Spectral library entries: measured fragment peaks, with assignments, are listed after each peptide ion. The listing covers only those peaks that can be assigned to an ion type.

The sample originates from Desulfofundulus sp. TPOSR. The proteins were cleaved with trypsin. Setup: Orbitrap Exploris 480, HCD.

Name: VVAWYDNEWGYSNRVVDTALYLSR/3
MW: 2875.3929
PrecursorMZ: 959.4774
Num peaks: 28
136.076 6 Imm-Y
159.092 28 Imm-W
171.150 45 a2
199.145 49 b2
230.130 12 internal AW-CO
244.095 4 internal NE
258.125 17 internal AW
270.183 24 b3
357.191 5 internal VAW
428.266 7 a4
456.258 7 b4
747.407 9 y13++
823.469 22 y7
857.454 39 y15++
938.496 8 y8
941.496 6 y16-H2O++
941.984 4 y16-NH3++
942.489 7 y16-NH3++ 13C
950.490 34 y16++
1015.015 9 y17++
1037.577 5 y9
1072.044 37 y18++
1121.047 5 y19-NH3++
1129.556 60 y19++
1202.566 5 y20-NH3++
1203.074 10 y20-NH3++ 13C
1211.083 100 y20++
1339.643 63 y22++
Confidence: 0.99

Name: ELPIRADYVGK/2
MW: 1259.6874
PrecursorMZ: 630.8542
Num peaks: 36
101.108 3 Imm-K
102.055 7 a1
129.103 39 y1-H2O
130.087 18 y1-NH3
136.076 13 Imm-Y
147.113 33 y1
186.124 19 y2-H2O
187.108 5 y2-NH3
204.135 85 y2
215.140 75 a2
225.123 5 b2-H2O
243.135 11 b2
286.179 2 y3-NH3
303.204 13 y3
466.268 19 y4
500.784 4 y9-H2O++
501.276 12 y9-NH3++
509.789 100 y9++
553.312 8 internal PIRAD
566.332 25 y10++
609.371 3 b5
621.848 44 p-H2O++
652.328 2 y6
716.375 11 internal PIRADY
777.427 10 b7-H2O
795.440 41 b7
808.438 5 y7
940.491 11 b8-H2O
941.470 6 b8-NH3
958.504 47 b8
1018.571 87 y9
1029.577 25 a9
1039.569 7 b9-H2O
1057.572 49 b9
1096.588 4 b10-H2O
1114.588 28 b10
Confidence: 0.99

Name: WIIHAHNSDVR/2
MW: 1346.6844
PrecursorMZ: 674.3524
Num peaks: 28
110.072 19 Imm-H
159.092 3 Imm-W
175.120 16 y1
202.083 4 internal NS
209.104 10 internal HA
223.154 4 internal IH-CO
251.150 8 internal IH
257.161 3 y2-NH3
272.177 47 a2
274.189 100 y2
300.172 30 b2
322.189 4 internal IHA
364.235 3 internal IIH
399.696 3 y7++
413.253 4 b3
468.228 45 y8++
476.243 3 y4
524.771 38 y9++
550.318 10 b4
581.307 9 y10++
590.291 13 y5
665.844 14 p-NH3++
710.328 3 y6-NH3
727.352 43 y6
798.388 62 y7
935.448 51 y8
1048.534 33 y9
1074.518 31 b9
Confidence: 0.99

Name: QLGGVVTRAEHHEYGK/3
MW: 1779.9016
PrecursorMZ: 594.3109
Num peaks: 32
101.071 7 a1
110.072 17 Imm-H
129.103 35 y1-H2O
130.087 5 y1-NH3
136.076 6 Imm-Y
147.113 11 y1
204.136 5 y2
214.156 20 a2
224.138 5 b2-H2O
225.123 3 b2-NH3
228.137 3 internal LGG
242.152 5 b2
339.166 5 b4-NH3
367.197 11 y3
438.241 3 b5-NH3
496.243 7 y4
513.931 4 y14+++
565.806 4 b11-H2O++
588.306 74 p-H2O+++
588.639 100 p-NH3+++
614.298 7 y10++
633.304 5 y5
634.326 8 b12-H2O++
663.832 17 y11++
698.866 7 b13-H2O++
699.359 10 b13-NH3++
741.876 10 y13++
761.371 9 y14-H2O++
770.391 66 y14++
818.424 9 y15-NH3++
826.926 11 y15++
994.526 5 b10-NH3
Confidence: 0.99

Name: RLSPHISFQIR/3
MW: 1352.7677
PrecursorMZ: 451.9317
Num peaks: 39
101.071 5 Imm-Q
110.072 48 Imm-H
112.087 2 Imm-R-NH3
120.081 4 Imm-F
157.109 2 y1-H2O
158.093 3 y1-NH3
173.130 2 internal LS-CO
175.119 12 y1
201.124 2 internal LS
270.192 1 b2
271.179 3 y2-NH3
276.137 1 internal FQ
287.659 2 b5-NH3++
288.205 4 y2
296.173 56 b5++
329.232 1 a3
339.215 6 b3-H2O
352.717 4 b6++
357.226 24 b3
363.169 3 internal SFQ
382.225 2 y6++
387.226 4 b7-H2O++
396.233 8 b7++
399.237 2 y3-NH3
416.262 5 y3
436.268 9 b4-H2O
445.930 5 p-H2O+++
446.258 5 p-NH3+++
454.278 12 b4
476.253 2 internal ISFQ
533.795 3 b9++
574.312 2 b5-NH3
591.338 52 b5
632.352 3 y5-H2O
650.364 100 y5
745.440 2 y6-H2O
746.424 1 y6-NH3
763.449 44 y6
900.507 4 y7
Confidence: 0.99